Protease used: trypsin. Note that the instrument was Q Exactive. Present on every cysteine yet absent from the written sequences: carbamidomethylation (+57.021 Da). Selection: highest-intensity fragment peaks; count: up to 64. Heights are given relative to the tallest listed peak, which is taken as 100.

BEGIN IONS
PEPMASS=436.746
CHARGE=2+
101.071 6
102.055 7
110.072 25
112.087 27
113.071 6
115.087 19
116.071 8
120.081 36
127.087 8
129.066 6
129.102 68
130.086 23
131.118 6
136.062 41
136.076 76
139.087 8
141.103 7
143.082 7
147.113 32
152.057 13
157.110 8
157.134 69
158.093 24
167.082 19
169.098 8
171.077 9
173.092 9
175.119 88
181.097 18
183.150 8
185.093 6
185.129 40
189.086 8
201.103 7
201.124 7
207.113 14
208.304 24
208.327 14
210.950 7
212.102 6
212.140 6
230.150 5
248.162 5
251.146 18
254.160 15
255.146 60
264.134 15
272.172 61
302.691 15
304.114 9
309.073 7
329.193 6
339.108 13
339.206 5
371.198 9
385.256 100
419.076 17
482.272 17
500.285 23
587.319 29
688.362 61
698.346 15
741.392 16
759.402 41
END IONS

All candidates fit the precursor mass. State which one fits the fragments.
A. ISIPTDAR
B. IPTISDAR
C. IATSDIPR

Candidate C.

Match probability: 0.99
Peak identities: y3 (385.256), y1 (175.119), a2 (157.134), y2 (272.172), y6 (688.362), y2-NH3 (255.146), y7 (759.402), b2 (185.129), y5 (587.319), Imm-R-NH3 (112.087), y1-NH3 (158.093), y4 (500.285), y4-H2O (482.272), y7-H2O (741.392), y2-H2O (254.160), y7-H2O^2+ (371.198), TSD internal (304.114), TS-H2O internal (171.077), AT internal (173.092), y1-H2O (157.110), TS internal (189.086)